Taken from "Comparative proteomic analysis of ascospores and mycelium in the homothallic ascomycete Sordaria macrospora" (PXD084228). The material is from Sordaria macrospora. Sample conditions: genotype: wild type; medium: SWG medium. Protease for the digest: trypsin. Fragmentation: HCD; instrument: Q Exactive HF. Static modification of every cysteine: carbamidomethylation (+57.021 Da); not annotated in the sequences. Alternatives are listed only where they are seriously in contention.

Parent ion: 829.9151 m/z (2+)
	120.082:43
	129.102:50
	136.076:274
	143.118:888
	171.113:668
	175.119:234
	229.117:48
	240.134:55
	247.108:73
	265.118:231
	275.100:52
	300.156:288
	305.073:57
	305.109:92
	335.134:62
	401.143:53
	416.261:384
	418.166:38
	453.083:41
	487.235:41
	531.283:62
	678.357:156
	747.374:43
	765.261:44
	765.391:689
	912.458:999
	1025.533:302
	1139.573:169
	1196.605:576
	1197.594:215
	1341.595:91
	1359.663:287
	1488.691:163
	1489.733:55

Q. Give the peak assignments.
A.
  175.119 y1 +R
  416.261 y3 +QI
  531.283 y4 +D
  678.357 y5 +F
  765.391 y6 +S
  912.458 y7 +F
  1025.533 y8 +L
  1139.573 y9 +N
  1196.605 y10 +G
  1359.663 y11 +Y
  1488.691 y12 +E
  171.113 b2 +AV
  300.156 b3 +E
  747.374 b7
  143.118 a2
  229.117 int VE
  335.134 int YGN
  120.082 immonium F
  136.076 immonium Y

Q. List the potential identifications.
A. AVEYGNLFSFDQIR
Confidence: 0.99

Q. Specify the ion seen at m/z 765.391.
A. At m/z 765.391 the ion is y6, which denotes the last 6 residues (SFDQIR), charge 1+.

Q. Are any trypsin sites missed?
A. No missed cleavages.